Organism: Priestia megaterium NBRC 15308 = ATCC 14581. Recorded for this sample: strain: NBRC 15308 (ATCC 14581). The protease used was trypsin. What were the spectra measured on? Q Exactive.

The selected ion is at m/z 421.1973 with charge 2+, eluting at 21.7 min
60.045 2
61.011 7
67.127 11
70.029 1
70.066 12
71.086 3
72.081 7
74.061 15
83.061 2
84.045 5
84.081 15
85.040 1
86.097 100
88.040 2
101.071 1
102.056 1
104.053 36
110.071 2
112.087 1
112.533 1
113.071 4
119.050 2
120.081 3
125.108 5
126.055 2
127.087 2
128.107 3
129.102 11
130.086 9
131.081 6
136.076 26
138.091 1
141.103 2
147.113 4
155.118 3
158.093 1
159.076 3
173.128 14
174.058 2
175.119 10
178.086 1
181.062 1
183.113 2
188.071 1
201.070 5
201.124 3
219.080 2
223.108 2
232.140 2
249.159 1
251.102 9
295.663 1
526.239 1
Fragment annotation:
175.12	y1
232.14	y2
526.24	y4
201.12	b2
158.09	y1-NH3
183.11	b2-H2O
173.13	a2
60.05	S immonium
86.10	L/I immonium
88.04	D immonium
104.05	M immonium
112.09	R-NH3 immonium
136.08	Y immonium
Proposed sequence: LSDMYGR
How sure: 0.80
Runners-up: none in contention